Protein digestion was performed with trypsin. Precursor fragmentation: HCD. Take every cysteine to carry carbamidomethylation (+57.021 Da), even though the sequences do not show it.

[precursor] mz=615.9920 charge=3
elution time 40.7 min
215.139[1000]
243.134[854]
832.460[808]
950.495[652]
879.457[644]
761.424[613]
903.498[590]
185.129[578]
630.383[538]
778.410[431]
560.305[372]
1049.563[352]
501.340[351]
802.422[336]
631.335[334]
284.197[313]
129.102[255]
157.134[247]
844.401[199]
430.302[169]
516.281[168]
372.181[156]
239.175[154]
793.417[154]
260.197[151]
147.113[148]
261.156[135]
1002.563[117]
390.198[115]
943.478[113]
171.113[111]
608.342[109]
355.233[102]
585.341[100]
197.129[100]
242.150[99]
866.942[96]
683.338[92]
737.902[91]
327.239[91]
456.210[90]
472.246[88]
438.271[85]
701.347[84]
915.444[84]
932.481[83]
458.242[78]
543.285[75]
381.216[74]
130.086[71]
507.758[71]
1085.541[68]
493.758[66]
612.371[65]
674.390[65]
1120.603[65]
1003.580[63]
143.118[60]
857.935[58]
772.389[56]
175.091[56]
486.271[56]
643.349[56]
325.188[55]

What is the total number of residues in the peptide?
Residue count: 17.

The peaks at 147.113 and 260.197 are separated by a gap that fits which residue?
They sit 113.084 apart, and that matches leucine or isoleucine (L/I) (residue mass 113.084).

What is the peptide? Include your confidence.
LEESKEQVAAMQ(deam)AGLLK
Assignment confidence: 0.99

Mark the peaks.
147.113 y1 | 260.197 y2 | 430.302 y4 | 501.340 y5 | 630.383 y6 | 761.424 y7 | 381.216 y7^2 | 832.460 y8 | 903.498 y9 | 1002.563 y10 | 737.902 y14^2 | 802.422 y15^2 | 866.942 y16^2 | 243.134 b2 | 372.181 b3 | 844.401 b7 | 943.478 b8 | 507.758 b9^2 | 1085.541 b10 | 129.102 y1-18 | 130.086 y1-17 | 793.417 y15-18^2 | 857.935 y16-18^2 | 215.139 a2 | 143.118 internal VA-28 | 171.113 internal VA | 242.150 internal VAA | 284.197 internal GLL | 355.233 internal AGLL

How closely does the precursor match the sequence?
Taking 615.9924 as the calculated m/z, the error equals -0.6 ppm.

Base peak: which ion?
You are looking at a2 at m/z 215.139, which corresponds to the first 2 residues (LE), charge 1+, minus CO.